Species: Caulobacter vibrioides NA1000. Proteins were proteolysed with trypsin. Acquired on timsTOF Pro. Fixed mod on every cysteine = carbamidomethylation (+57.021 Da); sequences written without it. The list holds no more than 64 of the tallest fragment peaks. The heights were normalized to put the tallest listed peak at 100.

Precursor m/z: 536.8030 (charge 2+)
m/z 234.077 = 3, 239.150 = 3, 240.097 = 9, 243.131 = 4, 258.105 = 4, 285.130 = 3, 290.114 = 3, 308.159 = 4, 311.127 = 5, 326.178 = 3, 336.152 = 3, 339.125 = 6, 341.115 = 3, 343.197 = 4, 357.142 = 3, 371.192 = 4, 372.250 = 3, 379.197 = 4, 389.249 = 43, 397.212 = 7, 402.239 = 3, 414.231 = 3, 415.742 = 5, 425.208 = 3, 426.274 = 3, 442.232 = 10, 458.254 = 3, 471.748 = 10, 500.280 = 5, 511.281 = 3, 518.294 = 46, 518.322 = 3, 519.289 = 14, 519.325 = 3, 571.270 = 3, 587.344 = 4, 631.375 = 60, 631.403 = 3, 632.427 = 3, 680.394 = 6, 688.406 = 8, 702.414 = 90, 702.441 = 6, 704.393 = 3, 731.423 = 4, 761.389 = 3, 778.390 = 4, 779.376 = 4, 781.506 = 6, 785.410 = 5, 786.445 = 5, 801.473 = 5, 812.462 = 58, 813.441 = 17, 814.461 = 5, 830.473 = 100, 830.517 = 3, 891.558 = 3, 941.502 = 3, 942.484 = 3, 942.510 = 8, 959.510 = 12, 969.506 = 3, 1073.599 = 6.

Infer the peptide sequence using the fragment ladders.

The precursor m/z of 536.8030 at charge 2+ translates to a neutral mass of 1071.591 Da.

y series, C-terminal residue first, counted from water plus a proton (19.018):
y ion 389.249: +370.231 = unidentified residues
y ion 518.294: +129.045 = E
y ion 631.375: +113.081 = L/I
y ion 702.414: +71.039 = A
y ion 830.473: +128.059 = Q
y ion 959.510: +129.037 = E
From the last y ion to the intact peptide (MH+): 113.09 = L/I

b series, N-terminal end first, starting from the mass of a proton (1.007):
b2 243.131: +242.124 = a gap that could be E + L/I, or K + N
b3 371.192: +128.061 = Q
b4 442.232: +71.040 = A
b ion 785.410: +343.178 = unidentified residues
From the last b ion to the whole peptide (MH+ - H2O): 269.18 = a gap that could be L/I + R

Joining the ladders at b 785.410 and y 389.249: 101.05 = T

That gives LEQALET<269.18>; these steps do not settle the rest. L is written for L/I.

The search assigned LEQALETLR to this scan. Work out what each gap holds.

The gap of 269.18 is LR, calculated 269.185.
The peptide's calculated mass is 1071.592 Da.

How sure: 99%
Fragment assignments: y3 at 389.25, y4 at 518.29, y5 at 631.38, y6 at 702.41, y7 at 830.47, y7++ at 415.74, y8 at 959.51, b2 at 243.13, b3 at 371.19, b4 at 442.23, b7 at 785.41, y4-H2O at 500.28, y7-H2O at 812.46, y7-NH3 at 813.44, y8-H2O at 941.50, y8-NH3 at 942.48, y8-NH3++ at 471.75, b4-NH3 at 425.21, a3 at 343.20